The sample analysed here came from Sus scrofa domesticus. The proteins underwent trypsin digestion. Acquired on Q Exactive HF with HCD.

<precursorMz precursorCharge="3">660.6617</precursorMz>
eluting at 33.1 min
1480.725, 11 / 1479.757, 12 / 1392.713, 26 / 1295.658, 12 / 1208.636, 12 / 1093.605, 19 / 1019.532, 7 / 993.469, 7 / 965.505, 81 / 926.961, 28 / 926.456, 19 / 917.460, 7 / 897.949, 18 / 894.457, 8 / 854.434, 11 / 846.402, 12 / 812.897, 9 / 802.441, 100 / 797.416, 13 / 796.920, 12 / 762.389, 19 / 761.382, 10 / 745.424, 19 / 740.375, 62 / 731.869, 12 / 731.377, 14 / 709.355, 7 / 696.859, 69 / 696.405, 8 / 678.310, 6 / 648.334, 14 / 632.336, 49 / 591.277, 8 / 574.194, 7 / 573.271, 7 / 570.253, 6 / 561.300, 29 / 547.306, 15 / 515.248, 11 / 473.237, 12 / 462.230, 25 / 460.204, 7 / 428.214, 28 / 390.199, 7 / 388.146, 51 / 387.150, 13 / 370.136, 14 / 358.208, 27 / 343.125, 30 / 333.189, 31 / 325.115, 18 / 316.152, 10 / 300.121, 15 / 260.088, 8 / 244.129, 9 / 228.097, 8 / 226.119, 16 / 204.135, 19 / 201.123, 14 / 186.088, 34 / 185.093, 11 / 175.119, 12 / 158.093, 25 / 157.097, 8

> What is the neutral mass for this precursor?
1978.963 Da; that is (m/z − 1.00728) times 3.

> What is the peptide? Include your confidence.
[+57.0215]-AGSDISPSDKYGLAVEGTR 85%

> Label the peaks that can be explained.
175.12 = y1 +R, 333.19 = y3 +GT, 462.23 = y4 +E, 561.30 = y5 +V, 632.34 = y6 +A, 745.42 = y7 +L, 802.44 = y8 +G, 965.51 = y9 +Y, 1093.61 = y10 +K, 547.31 = y10(2+), 1208.64 = y11 +D, 1295.66 = y12 +S, 648.33 = y12(2+), 1392.71 = y13 +P, 696.86 = y13(2+), 1479.76 = y14 +S, 740.38 = y14(2+), 796.92 = y15(2+) +I, 854.43 = y16(2+) +D, 897.95 = y17(2+) +S, 926.46 = y18(2+) +G, 186.09 = b2 +[+57.0215]-AG, 388.15 = b4 +SD, 731.38 = y14-H2O(2+), 731.87 = y14-NH3(2+), 917.46 = y18-H2O(2+), 370.14 = b4-H2O, 570.25 = b6-H2O, 158.09 = a2, 157.10 = internal SP-CO, 185.09 = internal SP, 201.12 = internal IS, 244.13 = internal DK, 260.09 = internal GSD, 300.12 = internal PSD, 316.15 = internal SDI, 387.15 = internal SPSD, 428.21 = internal PSDK, 591.28 = internal PSDKY, 797.42 = y15(2+) isotope, 926.96 = y18(2+) isotope

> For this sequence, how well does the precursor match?
A theoretical m/z of 660.6605 puts the error at +1.9 ppm.

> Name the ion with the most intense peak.
The signal at m/z 802.441 is annotated y8: the last 8 residues (GLAVEGTR), charge 1+.